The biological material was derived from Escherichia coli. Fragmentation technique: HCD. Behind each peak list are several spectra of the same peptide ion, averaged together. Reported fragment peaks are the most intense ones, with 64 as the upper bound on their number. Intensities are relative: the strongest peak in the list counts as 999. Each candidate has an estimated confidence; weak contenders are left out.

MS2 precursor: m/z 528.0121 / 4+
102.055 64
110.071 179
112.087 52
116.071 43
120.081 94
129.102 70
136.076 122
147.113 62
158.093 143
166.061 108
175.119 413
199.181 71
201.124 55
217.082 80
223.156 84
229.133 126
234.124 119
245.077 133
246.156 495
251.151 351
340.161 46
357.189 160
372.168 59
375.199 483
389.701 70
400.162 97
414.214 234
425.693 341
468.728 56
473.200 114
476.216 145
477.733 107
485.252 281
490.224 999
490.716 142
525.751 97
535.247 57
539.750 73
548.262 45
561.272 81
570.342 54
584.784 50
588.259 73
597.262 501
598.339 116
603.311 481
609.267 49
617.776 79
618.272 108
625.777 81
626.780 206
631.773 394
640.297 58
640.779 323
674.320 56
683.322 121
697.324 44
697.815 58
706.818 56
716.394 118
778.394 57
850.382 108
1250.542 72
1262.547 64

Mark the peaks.
y1 +R (175.119), y2 +A (246.156), y3 +E (375.199), y4 +D (490.224), y5 +I (603.311), y6 +L (716.394), y12^2 (706.818), b2 +LH (251.151), b3 +Y (414.214), b4 +A (485.252), b5 +L (598.339), b7 +VD[+37.9559] (850.382), b7^2 (425.693), b9^2 +EV (539.750), b10^2 +D (597.262), b11^2 +S (640.779), b12^2 +I (697.324), y1-NH3 (158.093), y2-NH3 (229.133), y3-H2O (357.189), y4-NH3 (473.200), y12-H2O^2 (697.815), b4-H2O^2 (234.124), b10-H2O^2 (588.259), b11-H2O (1262.547), b11-H2O^2 (631.773), a2 (223.156), a5 (570.342), internal SI (201.124), internal DE-CO (217.082), internal DE (245.077), internal HYA (372.168), immonium E (102.055), immonium H (110.071), immonium R-NH3 (112.087), immonium Y (136.076)

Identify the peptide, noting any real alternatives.
* LHYALVDEVDSILIDEAR plus a potassium ion in place of a proton (+37.956 Da), site not determined - confident

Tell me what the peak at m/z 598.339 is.
m/z 598.339 = b5; the first 5 residues (LHYAL), charge 1+.

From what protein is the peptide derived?
Protein translocase subunit SecA (secA, P10408), residues 203 to 220.